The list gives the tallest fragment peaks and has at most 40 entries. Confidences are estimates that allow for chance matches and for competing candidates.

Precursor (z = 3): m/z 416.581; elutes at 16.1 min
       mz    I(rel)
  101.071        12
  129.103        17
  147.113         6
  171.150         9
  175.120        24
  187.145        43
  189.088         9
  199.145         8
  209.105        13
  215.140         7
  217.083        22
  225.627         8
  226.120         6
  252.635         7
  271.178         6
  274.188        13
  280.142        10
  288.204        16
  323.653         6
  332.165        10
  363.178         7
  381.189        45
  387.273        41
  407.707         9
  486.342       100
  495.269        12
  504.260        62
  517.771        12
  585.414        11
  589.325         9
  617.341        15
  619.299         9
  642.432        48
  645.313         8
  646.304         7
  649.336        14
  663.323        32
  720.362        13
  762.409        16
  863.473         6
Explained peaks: 175.120 -> y1, 288.204 -> y2, 387.273 -> y3, 486.342 -> y4, 585.414 -> y5, 642.432 -> y6, 209.105 -> b2, 280.142 -> b3, 381.189 -> b4, 663.323 -> b7, 332.165 -> b7 2+, 271.178 -> y2-NH3, 363.178 -> b4-H2O, 645.313 -> b7-H2O, 323.653 -> b7-NH3 2+, 171.150 -> int. VV-CO, 199.145 -> int. VV, 226.120 -> int. PQ, 101.071 -> imm(Q)
Peptide matches:
- AHATPQGVVVLR (almost certain, 99%)
PTMs: none | Elemental formula: C55H94N18O15 | Theoretical neutral mass: 1246.7146 Da | Taxon: Nitratidesulfovibrio vulgaris | Order not fixed by the main ion series: A1-H2, P5-Q6

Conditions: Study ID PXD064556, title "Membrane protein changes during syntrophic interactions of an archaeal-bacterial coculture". The study's record names Nitratidesulfovibrio vulgaris str. Hildenborough and Methanococcus maripaludis S2. Conditions of this sample: material: whole cells; medium: CCMA medium, anaerobic, 37 °C; time: stationary phase. The enzyme used for digestion was trypsin. Instrument: Orbitrap Exploris 480 (fragmentation by HCD).